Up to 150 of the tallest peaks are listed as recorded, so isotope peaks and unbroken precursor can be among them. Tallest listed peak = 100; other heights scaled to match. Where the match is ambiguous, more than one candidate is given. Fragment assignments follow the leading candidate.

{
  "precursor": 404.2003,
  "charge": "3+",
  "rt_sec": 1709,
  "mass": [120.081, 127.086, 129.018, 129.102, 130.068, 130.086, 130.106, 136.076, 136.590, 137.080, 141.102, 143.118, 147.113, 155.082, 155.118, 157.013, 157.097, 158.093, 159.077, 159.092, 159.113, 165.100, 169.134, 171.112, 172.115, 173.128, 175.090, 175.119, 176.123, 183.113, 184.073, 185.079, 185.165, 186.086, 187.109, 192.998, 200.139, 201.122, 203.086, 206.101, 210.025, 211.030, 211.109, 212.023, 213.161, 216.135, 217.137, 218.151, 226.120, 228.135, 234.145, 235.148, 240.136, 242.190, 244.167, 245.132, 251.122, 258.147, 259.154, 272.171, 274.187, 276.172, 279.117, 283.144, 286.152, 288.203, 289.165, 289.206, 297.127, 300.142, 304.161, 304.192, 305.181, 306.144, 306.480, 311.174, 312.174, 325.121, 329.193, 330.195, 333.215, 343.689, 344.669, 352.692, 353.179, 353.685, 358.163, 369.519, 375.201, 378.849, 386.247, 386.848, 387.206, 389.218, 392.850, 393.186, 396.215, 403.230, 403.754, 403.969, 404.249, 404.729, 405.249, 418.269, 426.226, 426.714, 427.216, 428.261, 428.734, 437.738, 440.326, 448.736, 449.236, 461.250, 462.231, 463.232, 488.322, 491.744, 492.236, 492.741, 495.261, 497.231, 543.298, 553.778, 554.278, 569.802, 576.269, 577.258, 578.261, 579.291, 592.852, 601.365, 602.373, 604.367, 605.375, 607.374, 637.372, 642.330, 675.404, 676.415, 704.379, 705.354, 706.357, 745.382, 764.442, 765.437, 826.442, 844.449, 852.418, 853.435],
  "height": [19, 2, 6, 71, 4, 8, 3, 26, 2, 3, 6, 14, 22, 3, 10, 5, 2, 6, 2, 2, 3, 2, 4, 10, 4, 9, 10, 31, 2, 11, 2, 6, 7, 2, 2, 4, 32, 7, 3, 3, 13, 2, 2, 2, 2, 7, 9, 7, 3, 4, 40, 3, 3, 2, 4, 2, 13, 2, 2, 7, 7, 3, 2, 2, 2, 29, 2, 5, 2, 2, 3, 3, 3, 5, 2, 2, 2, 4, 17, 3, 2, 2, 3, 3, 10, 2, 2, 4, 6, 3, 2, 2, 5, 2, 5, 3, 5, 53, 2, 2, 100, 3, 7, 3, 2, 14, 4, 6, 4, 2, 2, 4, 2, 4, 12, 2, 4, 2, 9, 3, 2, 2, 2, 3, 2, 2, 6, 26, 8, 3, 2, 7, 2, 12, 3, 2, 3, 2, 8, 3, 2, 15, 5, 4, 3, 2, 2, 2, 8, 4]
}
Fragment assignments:
175.12  y1
304.16  y2
375.20  y3
462.23  y4
577.26  y5
705.35  y6
353.18  y6++
852.42  y7
426.71  y7++
492.24  y8++
228.14  b2
158.09  y1-NH3
286.15  y2-H2O
344.67  y6-NH3++
211.11  b2-NH3
200.14  a2
120.08  immonium F
176.12  y1 M+1
353.69  y6++ M+1
427.22  y7++ M+1
463.23  y4 M+1
492.74  y8++ M+1
578.26  y5 M+1
706.36  y6 M+1
Potential peptides:
- NLMFKDSAQ(+0.98)R | high
Modifications: deamidation on Q9; Chemical formula: C51H83N15O17S; Precursor error: -1.8 ppm; Intensity explained: 22%; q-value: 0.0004

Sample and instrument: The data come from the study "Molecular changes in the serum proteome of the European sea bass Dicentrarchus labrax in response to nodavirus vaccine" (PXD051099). The sample is from Dicentrarchus labrax. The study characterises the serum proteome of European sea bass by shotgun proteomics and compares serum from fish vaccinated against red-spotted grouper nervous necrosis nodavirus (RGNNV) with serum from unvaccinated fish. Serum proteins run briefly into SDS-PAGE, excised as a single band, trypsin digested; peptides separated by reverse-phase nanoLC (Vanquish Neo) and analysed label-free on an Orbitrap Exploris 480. Sample details: material: blood serum. Proteins were proteolysed with trypsin. For these measurements the instrument was Orbitrap Exploris 480.